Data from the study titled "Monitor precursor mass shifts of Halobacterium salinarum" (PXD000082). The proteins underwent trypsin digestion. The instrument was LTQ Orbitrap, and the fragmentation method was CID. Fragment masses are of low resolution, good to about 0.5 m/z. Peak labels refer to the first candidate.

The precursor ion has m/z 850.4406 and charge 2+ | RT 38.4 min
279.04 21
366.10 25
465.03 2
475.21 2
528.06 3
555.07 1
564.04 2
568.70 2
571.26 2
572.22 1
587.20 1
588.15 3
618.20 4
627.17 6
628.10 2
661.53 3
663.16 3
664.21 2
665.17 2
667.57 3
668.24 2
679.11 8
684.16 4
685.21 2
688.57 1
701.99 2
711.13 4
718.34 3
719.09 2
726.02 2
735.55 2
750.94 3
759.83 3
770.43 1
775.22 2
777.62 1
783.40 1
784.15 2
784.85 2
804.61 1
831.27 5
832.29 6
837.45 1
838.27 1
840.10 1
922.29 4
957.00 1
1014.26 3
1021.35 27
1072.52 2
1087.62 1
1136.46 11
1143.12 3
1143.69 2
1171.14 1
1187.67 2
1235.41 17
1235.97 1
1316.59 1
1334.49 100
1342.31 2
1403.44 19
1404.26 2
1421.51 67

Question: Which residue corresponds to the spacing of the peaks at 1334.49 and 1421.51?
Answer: The two peaks differ by 87.02; this matches serine (S), residue mass 87.03.

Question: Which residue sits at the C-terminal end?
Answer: Y (tyrosine).

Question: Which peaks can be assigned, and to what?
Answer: [(279.04, "y2"), (366.10, "y3"), (564.04, "y5"), (679.11, "y6"), (784.85, "y14^2+"), (922.29, "b8"), (1021.35, "b9"), (1136.46, "b10"), (568.70, "b10^2+"), (1235.41, "b11"), (618.20, "b11^2+"), (1334.49, "b12"), (1421.51, "b13"), (759.83, "b14^2+"), (627.17, "y11-18^2+"), (1403.44, "b13-18"), (1404.26, "b13-18 13C")]

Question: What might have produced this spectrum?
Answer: MLIAHQDLVDVVSPY
How sure: 99%

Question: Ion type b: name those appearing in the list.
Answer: b8, b9, b10, b11, b12, b13 and b14.

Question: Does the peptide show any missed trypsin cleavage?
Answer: None present.

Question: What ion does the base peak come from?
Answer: m/z 1334.49 represents b12, namely the first 12 residues (MLIAHQDLVDVV), charge 1+.